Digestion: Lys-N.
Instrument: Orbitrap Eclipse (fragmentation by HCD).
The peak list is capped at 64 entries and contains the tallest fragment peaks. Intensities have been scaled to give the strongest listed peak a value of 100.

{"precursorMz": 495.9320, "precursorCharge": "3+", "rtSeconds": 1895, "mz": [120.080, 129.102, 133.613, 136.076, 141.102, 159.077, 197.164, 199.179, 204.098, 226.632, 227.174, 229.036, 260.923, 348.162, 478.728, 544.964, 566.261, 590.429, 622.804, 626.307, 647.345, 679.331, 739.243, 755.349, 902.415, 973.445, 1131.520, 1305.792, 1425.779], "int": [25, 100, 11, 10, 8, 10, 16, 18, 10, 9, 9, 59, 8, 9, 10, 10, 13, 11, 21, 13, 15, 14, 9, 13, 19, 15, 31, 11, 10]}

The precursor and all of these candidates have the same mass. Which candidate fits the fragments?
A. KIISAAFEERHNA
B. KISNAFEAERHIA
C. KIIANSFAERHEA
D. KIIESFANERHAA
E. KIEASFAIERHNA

Selected: A, KIISAAFEERHNA. Totals of matched b and y ions: 8 for A, 1 for B, 3 for C, 3 for D and 3 for E.

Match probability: 0.99
Interpreted peaks: [(120.080, "immonium F"), (204.098, "y2"), (566.261, "y10++"), (622.804, "y11++"), (626.307, "y5"), (755.349, "y6"), (902.415, "y7"), (973.445, "y8"), (1131.520, "y10")]